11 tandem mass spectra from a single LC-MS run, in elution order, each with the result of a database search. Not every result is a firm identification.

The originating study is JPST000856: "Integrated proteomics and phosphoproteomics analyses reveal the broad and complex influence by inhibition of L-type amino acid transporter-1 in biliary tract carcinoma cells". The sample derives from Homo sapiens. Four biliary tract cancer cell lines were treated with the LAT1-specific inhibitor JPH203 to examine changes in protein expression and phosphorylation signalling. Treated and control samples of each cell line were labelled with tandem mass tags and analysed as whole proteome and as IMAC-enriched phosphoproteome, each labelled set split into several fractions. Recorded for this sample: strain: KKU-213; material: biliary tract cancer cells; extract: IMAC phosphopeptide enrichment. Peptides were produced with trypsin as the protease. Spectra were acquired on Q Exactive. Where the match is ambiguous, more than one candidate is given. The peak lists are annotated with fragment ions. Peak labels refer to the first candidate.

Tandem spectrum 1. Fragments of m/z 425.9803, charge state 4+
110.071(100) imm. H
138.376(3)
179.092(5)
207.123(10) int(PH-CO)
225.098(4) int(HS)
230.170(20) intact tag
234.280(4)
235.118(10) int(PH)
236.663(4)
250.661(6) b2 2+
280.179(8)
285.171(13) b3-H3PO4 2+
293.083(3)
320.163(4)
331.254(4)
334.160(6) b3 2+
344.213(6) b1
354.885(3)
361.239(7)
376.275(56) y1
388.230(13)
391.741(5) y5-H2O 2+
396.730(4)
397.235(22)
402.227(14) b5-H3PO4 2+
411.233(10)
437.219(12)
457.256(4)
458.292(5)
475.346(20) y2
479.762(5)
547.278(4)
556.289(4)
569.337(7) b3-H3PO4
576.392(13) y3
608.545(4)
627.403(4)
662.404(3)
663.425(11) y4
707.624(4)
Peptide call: [TMT6plex]-NRS[Phospho]PHHSTVK[TMT6plex] (near certain, 98%)
Formula: C64[13C]8H120N21[15N]2O22P
Intensity explained: 68%
Observed mass: 1699.892 Da

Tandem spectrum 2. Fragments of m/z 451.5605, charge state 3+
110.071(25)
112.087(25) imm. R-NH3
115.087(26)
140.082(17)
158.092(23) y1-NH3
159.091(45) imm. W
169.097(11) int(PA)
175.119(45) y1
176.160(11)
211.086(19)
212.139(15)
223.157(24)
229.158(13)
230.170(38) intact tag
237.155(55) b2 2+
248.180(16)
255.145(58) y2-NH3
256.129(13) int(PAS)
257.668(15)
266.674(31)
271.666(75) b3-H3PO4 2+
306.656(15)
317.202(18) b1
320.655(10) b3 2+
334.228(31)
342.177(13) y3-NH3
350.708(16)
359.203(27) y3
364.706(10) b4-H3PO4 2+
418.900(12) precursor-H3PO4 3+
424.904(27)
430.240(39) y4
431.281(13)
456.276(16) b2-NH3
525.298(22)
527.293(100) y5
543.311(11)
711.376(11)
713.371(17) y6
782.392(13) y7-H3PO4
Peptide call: [TMT6plex]-SRS[Phospho]WPASPR (near certain, 99%)
Formula: C53[13C]4H91N17[15N]O18P
Intensity explained: 65%
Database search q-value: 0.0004
Observed mass: 1351.660 Da

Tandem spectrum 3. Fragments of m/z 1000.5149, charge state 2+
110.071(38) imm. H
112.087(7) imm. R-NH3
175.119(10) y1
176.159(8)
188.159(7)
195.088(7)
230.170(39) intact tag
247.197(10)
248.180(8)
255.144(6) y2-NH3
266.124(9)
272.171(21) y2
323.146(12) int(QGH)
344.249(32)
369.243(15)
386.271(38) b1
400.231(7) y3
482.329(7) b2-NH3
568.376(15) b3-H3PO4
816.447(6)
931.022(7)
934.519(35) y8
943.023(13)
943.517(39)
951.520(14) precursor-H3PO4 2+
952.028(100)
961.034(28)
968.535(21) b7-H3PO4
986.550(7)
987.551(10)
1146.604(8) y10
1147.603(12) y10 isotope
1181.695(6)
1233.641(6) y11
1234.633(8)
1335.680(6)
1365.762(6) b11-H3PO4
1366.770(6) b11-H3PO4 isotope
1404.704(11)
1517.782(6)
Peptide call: [TMT6plex]-RLS[Phospho]TSPDVIQGHQPR (toss-up, 50%) / [TMT6plex]-RLST[Phospho]SPDVIQGHQPR (long shot, 35%) / [TMT6plex]-RLSTS[Phospho]PDVIQGHQPR (long shot, 10%)
These differ only in where the modification sits.
Observed mass: 1999.015 Da

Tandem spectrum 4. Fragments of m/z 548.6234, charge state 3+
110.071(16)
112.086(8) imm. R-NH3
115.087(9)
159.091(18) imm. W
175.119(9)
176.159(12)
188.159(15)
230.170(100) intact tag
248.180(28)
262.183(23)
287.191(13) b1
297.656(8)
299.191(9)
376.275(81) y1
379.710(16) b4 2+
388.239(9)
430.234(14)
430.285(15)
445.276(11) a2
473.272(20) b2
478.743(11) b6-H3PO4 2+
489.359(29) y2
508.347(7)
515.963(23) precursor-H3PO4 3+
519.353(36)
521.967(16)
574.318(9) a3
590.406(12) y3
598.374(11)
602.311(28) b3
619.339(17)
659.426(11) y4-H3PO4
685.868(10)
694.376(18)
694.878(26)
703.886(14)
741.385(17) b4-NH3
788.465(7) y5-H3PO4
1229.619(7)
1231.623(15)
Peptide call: [TMT6plex]-GWERES[Phospho]TIK[TMT6plex] (near certain, 99%)
Formula: C64[13C]8H117N16[15N]2O23P
Intensity explained: 55%
Observed mass: 1642.848 Da

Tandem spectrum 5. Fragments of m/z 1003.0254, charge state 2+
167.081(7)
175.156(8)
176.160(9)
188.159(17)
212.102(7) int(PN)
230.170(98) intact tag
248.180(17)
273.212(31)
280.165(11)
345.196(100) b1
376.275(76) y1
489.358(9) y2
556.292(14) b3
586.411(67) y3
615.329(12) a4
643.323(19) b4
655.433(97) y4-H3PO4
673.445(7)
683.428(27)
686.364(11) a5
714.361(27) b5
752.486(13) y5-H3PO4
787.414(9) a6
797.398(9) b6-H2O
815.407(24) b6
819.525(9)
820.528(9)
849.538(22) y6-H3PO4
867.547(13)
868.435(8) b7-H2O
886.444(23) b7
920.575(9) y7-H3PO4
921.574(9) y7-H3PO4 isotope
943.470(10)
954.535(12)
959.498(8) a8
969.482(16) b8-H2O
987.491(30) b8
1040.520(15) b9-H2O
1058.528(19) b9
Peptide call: [TMT6plex]-DPNSATATAPPS[Phospho]PLK[TMT6plex] (near certain, 99%)
Formula: C79[13C]8H144N19[15N]2O30P
Intensity explained: 80%
Observed mass: 2004.036 Da

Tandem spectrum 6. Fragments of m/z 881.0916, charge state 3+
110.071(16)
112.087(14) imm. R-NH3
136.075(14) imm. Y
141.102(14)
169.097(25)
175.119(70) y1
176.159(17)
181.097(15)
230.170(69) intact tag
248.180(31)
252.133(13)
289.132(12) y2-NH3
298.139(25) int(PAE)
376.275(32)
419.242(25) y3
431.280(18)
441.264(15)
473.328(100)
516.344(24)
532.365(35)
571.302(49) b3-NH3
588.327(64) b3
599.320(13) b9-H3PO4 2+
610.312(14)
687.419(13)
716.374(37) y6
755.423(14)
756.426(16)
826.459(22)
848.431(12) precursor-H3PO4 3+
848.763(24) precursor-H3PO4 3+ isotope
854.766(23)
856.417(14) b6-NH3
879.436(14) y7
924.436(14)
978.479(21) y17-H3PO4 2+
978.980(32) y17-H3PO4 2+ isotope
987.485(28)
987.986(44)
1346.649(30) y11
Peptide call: [TMT6plex]-SRDPGMVRS[Phospho]PQNQYPAELMR (very likely, 90%)
Formula: C105[13C]4H179N33[15N]O36PS2
Intensity explained: 50%
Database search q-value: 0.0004
Observed mass: 2640.253 Da

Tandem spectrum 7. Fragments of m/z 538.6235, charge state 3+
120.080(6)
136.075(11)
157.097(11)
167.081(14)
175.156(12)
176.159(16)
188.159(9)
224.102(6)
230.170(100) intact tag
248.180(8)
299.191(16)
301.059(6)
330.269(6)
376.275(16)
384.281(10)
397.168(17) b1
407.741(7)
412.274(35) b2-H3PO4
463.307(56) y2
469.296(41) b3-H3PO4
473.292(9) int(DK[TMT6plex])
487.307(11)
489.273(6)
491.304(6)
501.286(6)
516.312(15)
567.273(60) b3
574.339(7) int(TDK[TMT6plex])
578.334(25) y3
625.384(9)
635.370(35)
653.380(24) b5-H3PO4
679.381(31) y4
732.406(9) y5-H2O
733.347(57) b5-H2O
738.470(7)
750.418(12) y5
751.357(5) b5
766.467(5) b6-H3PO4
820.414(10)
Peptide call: [TMT6plex]-S[Phospho]LGPSLATDK[TMT6plex]S (near certain, 99%)
Formula: C61[13C]8H119N14[15N]2O25P
Intensity explained: 65%
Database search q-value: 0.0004
Observed mass: 1612.849 Da

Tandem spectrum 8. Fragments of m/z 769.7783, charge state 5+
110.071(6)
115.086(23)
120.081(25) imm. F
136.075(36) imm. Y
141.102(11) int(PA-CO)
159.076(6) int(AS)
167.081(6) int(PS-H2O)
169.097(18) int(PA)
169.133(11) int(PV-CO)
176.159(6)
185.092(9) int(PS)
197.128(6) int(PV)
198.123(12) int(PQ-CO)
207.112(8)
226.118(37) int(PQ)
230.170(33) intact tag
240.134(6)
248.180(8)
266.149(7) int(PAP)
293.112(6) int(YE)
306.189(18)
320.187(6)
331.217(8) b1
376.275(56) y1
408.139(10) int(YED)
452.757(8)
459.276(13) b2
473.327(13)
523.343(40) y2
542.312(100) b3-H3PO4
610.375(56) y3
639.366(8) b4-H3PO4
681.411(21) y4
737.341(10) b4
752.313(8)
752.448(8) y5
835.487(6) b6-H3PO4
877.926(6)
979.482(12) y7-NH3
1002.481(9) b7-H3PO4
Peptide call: [TMT6plex]-TQT[Phospho]PPVS[Phospho]PAPQPTEERLPSSPVYEDAASFK[TMT6plex] (toss-up, 60%) / [TMT6plex]-TQT[Phospho]PPVSPAPQPTEERLPSS[Phospho]PVYEDAASFK[TMT6plex] (long shot, 15%) / [TMT6plex]-TQT[Phospho]PPVSPAPQPTEERLPSSPVY[Phospho]EDAASFK[TMT6plex] (long shot, 10%)
These differ only in where the modification sits.
Observed mass: 3843.855 Da

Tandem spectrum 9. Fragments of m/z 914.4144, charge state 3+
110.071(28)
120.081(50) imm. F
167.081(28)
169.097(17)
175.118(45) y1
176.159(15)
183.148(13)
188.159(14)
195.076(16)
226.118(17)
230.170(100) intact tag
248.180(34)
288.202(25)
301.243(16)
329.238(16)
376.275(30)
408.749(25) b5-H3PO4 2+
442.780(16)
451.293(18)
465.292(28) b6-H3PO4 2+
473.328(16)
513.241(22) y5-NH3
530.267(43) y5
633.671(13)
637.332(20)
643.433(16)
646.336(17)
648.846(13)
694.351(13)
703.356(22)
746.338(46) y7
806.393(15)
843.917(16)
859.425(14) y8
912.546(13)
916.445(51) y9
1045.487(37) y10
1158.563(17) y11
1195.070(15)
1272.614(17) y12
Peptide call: [TMT6plex]-TLRFS[Phospho]LC[Carbamidomethyl]S[Phospho]DNLEGISEGPSNR (toss-up, 50%) / [TMT6plex]-T[Phospho]LRFSLC[Carbamidomethyl]S[Phospho]DNLEGISEGPSNR (toss-up, 45%)
These differ only in where the modification sits.
Observed mass: 2740.221 Da

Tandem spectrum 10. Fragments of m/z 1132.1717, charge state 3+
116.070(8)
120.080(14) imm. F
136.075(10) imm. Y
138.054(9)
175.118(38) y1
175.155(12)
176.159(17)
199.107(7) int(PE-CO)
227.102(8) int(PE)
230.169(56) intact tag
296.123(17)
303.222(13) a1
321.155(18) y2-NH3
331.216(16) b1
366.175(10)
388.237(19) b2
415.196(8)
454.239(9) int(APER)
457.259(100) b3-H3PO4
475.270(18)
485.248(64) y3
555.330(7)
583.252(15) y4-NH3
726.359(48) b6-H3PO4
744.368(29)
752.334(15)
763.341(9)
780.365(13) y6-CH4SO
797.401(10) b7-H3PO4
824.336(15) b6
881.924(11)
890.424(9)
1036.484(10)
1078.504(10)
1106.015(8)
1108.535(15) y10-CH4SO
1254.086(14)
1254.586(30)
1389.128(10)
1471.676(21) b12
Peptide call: [TMT6plex]-TGS[Phospho]PGDAPERPPLC[Carbamidomethyl]DFSEGLSAPM[Oxidation]DFYR (likely, 75%) / [TMT6plex]-TGSPGDAPERPPLC[Carbamidomethyl]DFSEGLS[Phospho]APM[Oxidation]DFYR (long shot, 10%) / [TMT6plex]-TGSPGDAPERPPLC[Carbamidomethyl]DFS[Phospho]EGLSAPM[Oxidation]DFYR (long shot, 5%)
These differ only in where the modification sits.
Observed mass: 3393.493 Da

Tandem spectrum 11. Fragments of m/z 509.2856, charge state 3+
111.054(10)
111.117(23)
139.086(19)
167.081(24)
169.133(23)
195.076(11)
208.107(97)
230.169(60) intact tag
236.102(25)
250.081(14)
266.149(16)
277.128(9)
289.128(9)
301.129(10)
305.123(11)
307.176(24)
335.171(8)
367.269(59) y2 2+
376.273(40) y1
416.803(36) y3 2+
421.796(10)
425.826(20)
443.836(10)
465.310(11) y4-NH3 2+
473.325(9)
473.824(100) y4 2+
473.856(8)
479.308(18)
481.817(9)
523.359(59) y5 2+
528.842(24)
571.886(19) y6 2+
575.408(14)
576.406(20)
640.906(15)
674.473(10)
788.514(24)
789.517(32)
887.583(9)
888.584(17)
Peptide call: [Acetyl]-SSS[Phospho]PVNVK[TMT6plex]K[TMT6plex] (likely, 70%) / [Acetyl]-SS[Phospho]SPVNVK[TMT6plex]K[TMT6plex] (long shot, 15%) / [Acetyl]-S[Phospho]SSPVNVK[TMT6plex]K[TMT6plex] (long shot, 10%)
These differ only in where the modification sits.
Observed mass: 1524.835 Da